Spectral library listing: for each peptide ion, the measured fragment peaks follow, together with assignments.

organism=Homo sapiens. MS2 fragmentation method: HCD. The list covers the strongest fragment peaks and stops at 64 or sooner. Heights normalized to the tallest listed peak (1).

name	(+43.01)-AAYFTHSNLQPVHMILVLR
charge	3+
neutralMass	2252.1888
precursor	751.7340
# Peak m/z|Intensity|label
1205.719|0.11|y10
1177.551|0.06|
1176.528|0.25|b10
1133.532|0.10|
1077.656|1.00|y9
1048.486|0.20|b9
1005.463|0.04|
992.451|0.04|
980.597|0.14|y8
953.024|0.11|y16++
935.397|0.17|b8
934.454|0.05|
906.464|0.05|
881.537|0.61|y7
879.493|0.11|y15++
828.966|0.16|y14++
828.405|0.09|
821.355|0.07|b7
760.438|0.18|y13++
758.423|0.05|
745.473|0.14|
744.481|0.52|y6
737.404|0.16|
734.322|0.04|b6
718.371|0.05|
681.330|0.04|
660.332|0.04|
636.027|0.10|
635.684|0.10|y16+++
613.439|0.30|y5
594.847|0.11|y10-NH3++
586.660|0.10|
580.284|0.05|
578.312|0.04|internal PVHMI
539.337|0.21|y9++
500.354|0.19|y4
496.220|0.11|b4
441.271|0.37|y7++
387.270|0.04|y3
349.149|0.22|b3
321.155|0.13|a3
311.136|0.04|internal YF
306.143|0.05|
239.113|0.10|internal TH
228.134|0.04|internal NL
225.098|0.09|internal HS
211.143|0.05|
207.112|0.05|
202.082|0.05|internal SN
199.180|0.06|
197.128|0.10|internal PV
186.123|0.04|
186.087|0.35|b2
185.164|0.05|
183.149|0.06|
175.119|0.25|y1
173.128|0.10|
169.133|0.13|internal PV-CO
159.091|0.04|
158.092|0.05|a2
147.112|0.14|
136.075|0.58|Imm-Y
129.102|0.19|
120.081|0.39|Imm-F
ID confidence: firm, 99%